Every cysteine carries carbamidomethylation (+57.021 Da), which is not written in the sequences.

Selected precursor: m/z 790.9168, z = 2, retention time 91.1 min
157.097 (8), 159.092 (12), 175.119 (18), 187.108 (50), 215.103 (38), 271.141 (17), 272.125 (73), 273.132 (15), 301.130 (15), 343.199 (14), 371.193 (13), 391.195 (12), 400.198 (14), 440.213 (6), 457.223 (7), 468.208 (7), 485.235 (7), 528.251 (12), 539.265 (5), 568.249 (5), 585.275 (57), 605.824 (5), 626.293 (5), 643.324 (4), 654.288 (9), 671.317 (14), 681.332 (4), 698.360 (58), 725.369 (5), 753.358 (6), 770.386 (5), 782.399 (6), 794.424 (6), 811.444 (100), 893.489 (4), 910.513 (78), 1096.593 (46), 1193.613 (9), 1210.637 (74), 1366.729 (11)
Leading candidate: DVGVNWVILGHSER
Probability: 99%
Chemical formula: C70H109N21O21
Calculated mass: 1579.8107 Da
Explained intensity: 96%
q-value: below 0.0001
Annotated peaks: 175.119 is y1, 391.195 is y3, 528.251 is y4, 585.275 is y5, 698.360 is y6, 811.444 is y7, 910.513 is y8, 1096.593 is y9, 1210.637 is y10, 605.824 is y10^2, 1366.729 is y12, 215.103 is b2, 272.125 is b3, 371.193 is b4, 485.235 is b5, 671.317 is b6, 770.386 is b7, 568.249 is y5-NH3, 681.332 is y6-NH3, 794.424 is y7-NH3, 893.489 is y8-NH3, 1193.613 is y10-NH3, 468.208 is b5-NH3, 654.288 is b6-NH3, 753.358 is b7-NH3, 187.108 is a2, 343.199 is a4, 643.324 is a6, 782.399 is parent-NH3^2, 157.097 is internal-VG, 271.141 is internal-GVN, 301.130 is internal-NW, 400.198 is internal-VNW, 457.223 is internal-GVNW, 159.092 is immonium W

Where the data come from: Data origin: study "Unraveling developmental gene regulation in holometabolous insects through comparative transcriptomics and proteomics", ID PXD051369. Biological source: Bombyx mori. The sample: material: whole animal; time: pupa, day 3 post-pupation; stage: pupa. Digestion of the proteins employed trypsin. These are HCD spectra acquired on Orbitrap Exploris 480.